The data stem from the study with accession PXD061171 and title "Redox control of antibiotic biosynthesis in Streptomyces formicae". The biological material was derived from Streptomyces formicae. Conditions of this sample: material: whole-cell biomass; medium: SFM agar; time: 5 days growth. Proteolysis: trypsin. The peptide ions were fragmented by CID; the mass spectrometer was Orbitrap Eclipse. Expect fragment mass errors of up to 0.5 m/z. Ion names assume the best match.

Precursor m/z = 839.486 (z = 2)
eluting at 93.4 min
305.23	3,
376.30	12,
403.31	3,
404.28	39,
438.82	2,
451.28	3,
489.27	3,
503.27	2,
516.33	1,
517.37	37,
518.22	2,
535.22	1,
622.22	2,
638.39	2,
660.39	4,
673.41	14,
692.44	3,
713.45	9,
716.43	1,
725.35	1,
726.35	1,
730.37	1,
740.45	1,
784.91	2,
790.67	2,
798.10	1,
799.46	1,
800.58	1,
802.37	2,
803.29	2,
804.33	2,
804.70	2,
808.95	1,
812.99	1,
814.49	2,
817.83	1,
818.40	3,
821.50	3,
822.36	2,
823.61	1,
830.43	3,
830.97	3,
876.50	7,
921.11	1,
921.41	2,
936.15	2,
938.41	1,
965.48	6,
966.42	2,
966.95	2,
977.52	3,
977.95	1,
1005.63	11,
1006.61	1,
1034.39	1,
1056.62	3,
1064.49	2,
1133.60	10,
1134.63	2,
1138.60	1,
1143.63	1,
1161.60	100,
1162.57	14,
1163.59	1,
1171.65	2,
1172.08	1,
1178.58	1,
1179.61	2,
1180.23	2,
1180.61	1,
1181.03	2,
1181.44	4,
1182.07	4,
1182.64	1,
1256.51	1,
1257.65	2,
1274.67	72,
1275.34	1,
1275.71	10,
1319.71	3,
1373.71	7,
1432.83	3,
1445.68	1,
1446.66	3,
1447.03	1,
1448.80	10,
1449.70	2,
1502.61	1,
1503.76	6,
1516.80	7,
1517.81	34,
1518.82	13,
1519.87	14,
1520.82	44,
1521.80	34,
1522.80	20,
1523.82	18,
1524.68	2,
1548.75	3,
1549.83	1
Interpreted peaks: a1 at 376.30, b1 at 404.28, a2 at 489.27, b2 at 517.37, b2 13C at 518.22, y5 at 673.41, b4 at 713.45, y6 at 802.37, prec-H2O++ at 830.43, b5 at 876.50, y7 at 965.48, y7 13C at 966.42, a6 at 977.52, b6 at 1005.63, b6 13C at 1006.61, b7 at 1133.60, b7 13C at 1134.63, y9 at 1161.60, y9 13C at 1162.57, y10 at 1274.67, b8 at 1319.71, b9 at 1432.83, b10 at 1503.76
Shortlist:
1. (+304.21)-VLPVYEQWLAR (0.99)
Modified residues: a TMTpro tag on the N-terminus
Cleavages seen: 9 of 10
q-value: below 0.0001
Precursor neutral mass: 1676.957 Da